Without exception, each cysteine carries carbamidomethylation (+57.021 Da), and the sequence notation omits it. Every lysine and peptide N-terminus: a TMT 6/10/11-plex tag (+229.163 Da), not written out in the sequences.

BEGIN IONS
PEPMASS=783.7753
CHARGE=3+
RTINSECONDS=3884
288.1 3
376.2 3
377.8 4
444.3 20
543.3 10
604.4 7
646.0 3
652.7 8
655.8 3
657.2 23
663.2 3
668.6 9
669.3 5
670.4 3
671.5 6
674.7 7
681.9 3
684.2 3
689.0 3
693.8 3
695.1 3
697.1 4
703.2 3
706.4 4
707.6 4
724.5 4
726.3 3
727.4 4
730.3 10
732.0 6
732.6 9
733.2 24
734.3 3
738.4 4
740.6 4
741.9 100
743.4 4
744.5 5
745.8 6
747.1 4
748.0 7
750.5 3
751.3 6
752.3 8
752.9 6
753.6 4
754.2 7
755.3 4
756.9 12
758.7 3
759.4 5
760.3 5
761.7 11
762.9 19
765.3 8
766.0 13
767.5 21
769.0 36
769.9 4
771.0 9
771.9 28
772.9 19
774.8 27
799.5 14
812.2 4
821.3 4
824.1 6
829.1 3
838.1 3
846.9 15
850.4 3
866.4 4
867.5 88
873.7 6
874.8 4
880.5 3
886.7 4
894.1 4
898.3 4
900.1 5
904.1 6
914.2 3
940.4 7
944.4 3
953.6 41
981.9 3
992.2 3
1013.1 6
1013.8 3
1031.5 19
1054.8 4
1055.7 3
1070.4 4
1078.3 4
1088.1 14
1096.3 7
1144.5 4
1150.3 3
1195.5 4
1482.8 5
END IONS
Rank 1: QLSVPIPGGSNGDVQQVGVIR
Confidence: 99%
Modified residues: only the fixed ones
Explained intensity: 38%
Protein's organism: Mus musculus
Measured neutral mass: 2348.304 Da
Explained peaks: 288.1 y2, 444.3 y4, 543.3 y5, 668.6 b12^2+, 671.5 y6, 741.9 y15^2+, 799.5 y7, 846.9 y17^2+, 867.5 b6, 880.5 y8-H2O, 953.6 b17^2+, 1031.5 b19^2+, 1088.1 b20^2+, 1482.8 y15

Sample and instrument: Taxonomy: Mus musculus. The sample: material: liver; strain: Collaborative Cross inbred strains (mixed); mixed: 10 Collaborative Cross mice of both sexes plus pooled reference channel. The enzyme used for digestion was trypsin. Which instrument and fragmentation? Orbitrap Fusion Lumos and CID. Fragment tolerance: 0.5 m/z.